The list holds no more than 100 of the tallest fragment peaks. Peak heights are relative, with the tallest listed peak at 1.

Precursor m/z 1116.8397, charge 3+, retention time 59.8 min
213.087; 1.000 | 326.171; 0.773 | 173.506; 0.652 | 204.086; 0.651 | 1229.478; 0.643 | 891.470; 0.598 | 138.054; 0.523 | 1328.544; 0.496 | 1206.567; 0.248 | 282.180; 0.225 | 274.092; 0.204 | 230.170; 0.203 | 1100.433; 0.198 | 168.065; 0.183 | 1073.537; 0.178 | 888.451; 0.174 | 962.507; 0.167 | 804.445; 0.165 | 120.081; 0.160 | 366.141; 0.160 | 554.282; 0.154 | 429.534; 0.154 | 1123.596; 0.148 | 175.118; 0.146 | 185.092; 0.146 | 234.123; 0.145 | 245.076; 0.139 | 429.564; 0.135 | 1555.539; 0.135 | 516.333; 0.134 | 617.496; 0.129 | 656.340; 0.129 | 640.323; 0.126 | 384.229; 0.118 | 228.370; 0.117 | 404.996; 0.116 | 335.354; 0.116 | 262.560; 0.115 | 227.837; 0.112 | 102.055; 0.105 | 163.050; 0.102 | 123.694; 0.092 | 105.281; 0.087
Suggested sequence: APLATGEDDDDEVPDLVENFDEASK[+229.1629]NEAN [90%]
Mods: a TMT 6/10/11-plex tag on K25 | Formula: C137[13C]4H215N34[15N]O59 | Calculated monoisotopic mass: 3347.5004 Da | Precursor mass error: -0.9 ppm | Intensity explained: 44% | Protein's organism: Homo sapiens | Precursor neutral mass: 3347.497 Da
Explained peaks:
Imm-E 102.055
Imm-F 120.081
intact tag 230.170
b3 282.180
internal EVP 326.171
internal ASK[+229.1629] 516.333
internal PDLVE 554.282
b7 640.323
y5 804.445
y6 891.470
y7 962.507
y8-H2O 1073.537
b11 1100.433
y9 1206.567
b12 1229.478
b13 1328.544

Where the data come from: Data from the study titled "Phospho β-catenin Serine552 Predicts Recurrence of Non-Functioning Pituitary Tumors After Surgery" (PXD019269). Species of origin: Homo sapiens. Conditions of this sample: material: pituitary tumour tissue; clinical group: non-functioning pituitary tumour; extract: TiO2 phosphopeptide enrichment; tmt channels: non-invasive/non-recurrent (126), invasive (127, 129), recurrent (130); fraction: bRPLC fraction 8. Protease for the digest: trypsin. Acquisition details: instrument LTQ Orbitrap, fragmentation HCD.